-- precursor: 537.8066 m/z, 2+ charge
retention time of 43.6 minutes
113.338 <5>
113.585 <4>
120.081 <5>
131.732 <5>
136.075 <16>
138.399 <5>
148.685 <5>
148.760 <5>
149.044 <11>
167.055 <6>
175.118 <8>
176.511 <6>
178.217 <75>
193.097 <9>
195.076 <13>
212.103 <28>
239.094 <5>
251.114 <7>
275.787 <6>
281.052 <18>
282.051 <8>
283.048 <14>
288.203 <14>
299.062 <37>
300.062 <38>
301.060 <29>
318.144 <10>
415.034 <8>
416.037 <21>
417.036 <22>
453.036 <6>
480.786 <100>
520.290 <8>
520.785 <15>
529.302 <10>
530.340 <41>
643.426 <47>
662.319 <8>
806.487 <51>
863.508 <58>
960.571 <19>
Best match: NPGYIK(+114.04)LR
ID confidence: almost certain, 99%
Modifications: a diglycine remnant of ubiquitin on K6 | Chemical formula: C48H79N15O13 | Monoisotopic mass: 1073.5982 Da | Error: +0.4 ppm | Matched intensity: 49% | Bonds covered: 7 of 7 | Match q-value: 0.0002 | Protein: Prohibitin-2 (PHB2, Q99623) | Location: 245-252 | Observed mass: 1073.599 Da | Order taken from the database: none
Assignments: 136.075: Y immonium; 175.118: y1; 195.076: b2-17; 212.103: b2; 251.114: b3-18; 288.203: y2; 318.144: int PGY; 480.786: y7^2+; 530.340: y3; 643.426: y4; 806.487: y5; 863.508: y6

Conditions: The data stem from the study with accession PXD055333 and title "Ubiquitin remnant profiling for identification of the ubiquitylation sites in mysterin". The sample was obtained from Homo sapiens. Conditions of this sample: strain: HEK293T; material: cells; genotype: mysterin RING finger mutant (H4014N) overexpression; extract: K-ε-GG ubiquitin remnant peptide enrichment. The digesting enzyme was trypsin. The measurements used Orbitrap Fusion Lumos as the mass spectrometer and HCD for fragmentation.